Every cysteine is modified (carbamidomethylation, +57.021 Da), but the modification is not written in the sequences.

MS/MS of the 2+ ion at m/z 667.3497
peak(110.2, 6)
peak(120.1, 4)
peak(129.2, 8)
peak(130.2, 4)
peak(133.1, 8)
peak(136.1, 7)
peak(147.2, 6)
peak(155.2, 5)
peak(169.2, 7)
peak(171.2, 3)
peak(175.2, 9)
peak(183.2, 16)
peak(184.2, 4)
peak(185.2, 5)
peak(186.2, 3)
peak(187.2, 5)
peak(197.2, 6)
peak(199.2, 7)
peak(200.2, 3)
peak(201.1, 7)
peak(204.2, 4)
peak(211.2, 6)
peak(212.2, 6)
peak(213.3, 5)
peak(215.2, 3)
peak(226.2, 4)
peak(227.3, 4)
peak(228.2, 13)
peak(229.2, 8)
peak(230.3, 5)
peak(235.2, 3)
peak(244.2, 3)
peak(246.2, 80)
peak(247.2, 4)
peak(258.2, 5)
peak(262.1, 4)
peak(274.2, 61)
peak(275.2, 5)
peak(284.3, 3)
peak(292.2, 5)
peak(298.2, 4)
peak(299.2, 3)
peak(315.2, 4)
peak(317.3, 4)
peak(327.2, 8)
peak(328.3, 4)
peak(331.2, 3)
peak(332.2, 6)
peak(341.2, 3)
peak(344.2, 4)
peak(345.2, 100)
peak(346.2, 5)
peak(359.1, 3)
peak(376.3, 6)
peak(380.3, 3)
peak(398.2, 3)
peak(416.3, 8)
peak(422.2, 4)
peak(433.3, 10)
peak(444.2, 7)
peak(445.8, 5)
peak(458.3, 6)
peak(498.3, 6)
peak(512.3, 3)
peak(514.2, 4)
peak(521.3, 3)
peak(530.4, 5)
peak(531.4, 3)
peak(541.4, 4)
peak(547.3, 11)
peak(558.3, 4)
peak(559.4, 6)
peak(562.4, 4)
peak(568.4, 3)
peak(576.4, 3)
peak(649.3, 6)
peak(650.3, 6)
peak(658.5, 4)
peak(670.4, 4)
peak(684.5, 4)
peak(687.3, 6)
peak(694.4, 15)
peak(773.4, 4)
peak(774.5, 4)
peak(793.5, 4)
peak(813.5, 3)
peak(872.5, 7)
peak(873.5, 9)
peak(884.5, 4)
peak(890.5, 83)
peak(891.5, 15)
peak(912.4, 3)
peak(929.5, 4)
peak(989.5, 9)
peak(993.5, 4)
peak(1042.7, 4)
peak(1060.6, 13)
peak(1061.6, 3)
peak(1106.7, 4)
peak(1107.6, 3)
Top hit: CIAVPVFNTQGK (99%)
Formula: C59H96N16O17S; Monoisotopic mass: 1332.6860 Da; Error: -0.9 ppm; Explained intensity: 58%; Bonds covered: 10 of 11; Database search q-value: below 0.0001; Measured neutral mass: 1332.685 Da; Residues the ladder does not order: C1-I2
Annotation:
mz,ion
120.1,Imm-F
129.2,y1-18
133.1,a1
147.2,y1
204.2,y2
246.2,a2
274.2,b2
315.2,y3-17
317.3,a3
327.2,b3-18
332.2,y3
345.2,b3
433.3,y4
444.2,b4
541.4,b5
547.3,y5
694.4,y6
793.5,y7
872.5,y8-18
873.5,y8-17 or a8
884.5,b8-17
890.5,y8
891.5,y8 isotope
989.5,y9
1042.7,y10-18
1060.6,y10
1061.6,y10 isotope

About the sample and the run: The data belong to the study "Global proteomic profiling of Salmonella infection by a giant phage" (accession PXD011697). Experimental condition: organism: Salmonella enterica serovar Typhimurium; material: cells; medium: M9CA medium with glucose. Protein cleavage by trypsin. Mass spectrometer used: Orbitrap Fusion Lumos. Fragments were measured at unit resolution, so match them within 0.5 m/z.